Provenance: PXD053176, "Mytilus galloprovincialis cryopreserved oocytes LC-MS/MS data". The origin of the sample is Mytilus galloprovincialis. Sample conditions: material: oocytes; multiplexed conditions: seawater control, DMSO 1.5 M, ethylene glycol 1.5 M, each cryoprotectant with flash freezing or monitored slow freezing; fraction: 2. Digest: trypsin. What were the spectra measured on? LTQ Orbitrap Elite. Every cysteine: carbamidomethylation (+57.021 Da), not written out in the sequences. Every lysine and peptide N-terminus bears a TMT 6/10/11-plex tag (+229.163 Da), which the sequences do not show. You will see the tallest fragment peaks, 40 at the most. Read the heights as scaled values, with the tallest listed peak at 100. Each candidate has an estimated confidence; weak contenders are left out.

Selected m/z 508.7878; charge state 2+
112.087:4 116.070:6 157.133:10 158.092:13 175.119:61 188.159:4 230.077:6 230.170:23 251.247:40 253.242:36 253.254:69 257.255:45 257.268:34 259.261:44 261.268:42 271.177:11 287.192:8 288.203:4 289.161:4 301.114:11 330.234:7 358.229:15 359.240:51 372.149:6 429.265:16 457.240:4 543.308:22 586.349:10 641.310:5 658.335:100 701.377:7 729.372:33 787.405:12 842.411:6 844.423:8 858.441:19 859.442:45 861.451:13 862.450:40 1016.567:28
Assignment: GAANDAIR [0.99]
Modified residues: only the fixed ones
Molecular formula: C39[13C]4H74N13[15N]O14
Error: -0.3 ppm
Cleavages seen: 7 of 7
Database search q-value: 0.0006
Protein: Receptor expression-enhancing protein (MGAL_10B019678, A0A8B6C249)
Location: 191-198
Measured neutral mass: 1015.561 Da
Residues whose order the peaks leave open: none
Annotation:
112.087 4 imm R-NH3
116.070 6 n/a
157.133 10 n/a
158.092 13 y1-NH3
175.119 61 y1
188.159 4 n/a
230.077 6 n/a
230.170 23 tag ion
251.247 40 n/a
253.242 36 n/a
253.254 69 n/a
257.255 45 n/a
257.268 34 n/a
259.261 44 n/a
261.268 42 n/a
271.177 11 y2-NH3
287.192 8 b1
288.203 4 y2
289.161 4 n/a
301.114 11 internal-AND
330.234 7 a2
358.229 15 b2
359.240 51 y3
372.149 6 internal-AAND
429.265 16 b3
457.240 4 y4-NH3
543.308 22 b4
586.349 10 n/a
641.310 5 b5-NH3
658.335 100 b5
701.377 7 a6
729.372 33 b6
787.405 12 n/a
842.411 6 n/a
844.423 8 n/a
858.441 19 n/a
859.442 45 n/a
861.451 13 n/a
862.450 40 n/a
1016.567 28 p